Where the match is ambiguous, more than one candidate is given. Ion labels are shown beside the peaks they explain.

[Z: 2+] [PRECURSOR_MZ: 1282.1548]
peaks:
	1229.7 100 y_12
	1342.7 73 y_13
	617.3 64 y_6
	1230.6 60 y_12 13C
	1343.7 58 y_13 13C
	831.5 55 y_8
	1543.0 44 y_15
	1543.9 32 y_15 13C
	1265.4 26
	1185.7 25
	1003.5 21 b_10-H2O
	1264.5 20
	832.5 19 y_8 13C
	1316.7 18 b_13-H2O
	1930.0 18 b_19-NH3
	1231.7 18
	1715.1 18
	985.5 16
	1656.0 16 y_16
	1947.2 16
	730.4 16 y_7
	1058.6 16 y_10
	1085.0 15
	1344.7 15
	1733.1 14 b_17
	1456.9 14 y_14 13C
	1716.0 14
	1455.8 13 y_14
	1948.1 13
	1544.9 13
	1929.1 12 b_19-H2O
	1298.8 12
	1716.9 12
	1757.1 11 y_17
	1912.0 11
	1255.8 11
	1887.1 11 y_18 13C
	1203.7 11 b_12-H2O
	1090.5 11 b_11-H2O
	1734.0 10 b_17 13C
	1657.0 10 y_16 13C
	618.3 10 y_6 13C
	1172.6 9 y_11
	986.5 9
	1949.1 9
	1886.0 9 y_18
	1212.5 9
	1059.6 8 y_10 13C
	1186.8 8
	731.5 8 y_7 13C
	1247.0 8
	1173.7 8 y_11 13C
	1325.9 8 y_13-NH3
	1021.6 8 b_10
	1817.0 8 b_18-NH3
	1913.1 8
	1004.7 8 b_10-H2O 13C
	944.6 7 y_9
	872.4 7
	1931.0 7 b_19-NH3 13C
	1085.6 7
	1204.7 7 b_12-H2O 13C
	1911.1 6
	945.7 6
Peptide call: ESGGTVFETLSILGNNITIGGVDNR, probability 99%
PTMs: none
Molecular formula: C109H179N31O40
Calculated mass: 2562.2926 Da
Bonds covered: 13 of 24
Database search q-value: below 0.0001
Measured neutral mass: 2562.295 Da

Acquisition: The study covers Bathymodiolus thermophilus and Bathymodiolus azoricus. Recorded for this sample: material: gill tissue. Enzyme: trypsin. Fragment tolerance: 0.5 m/z.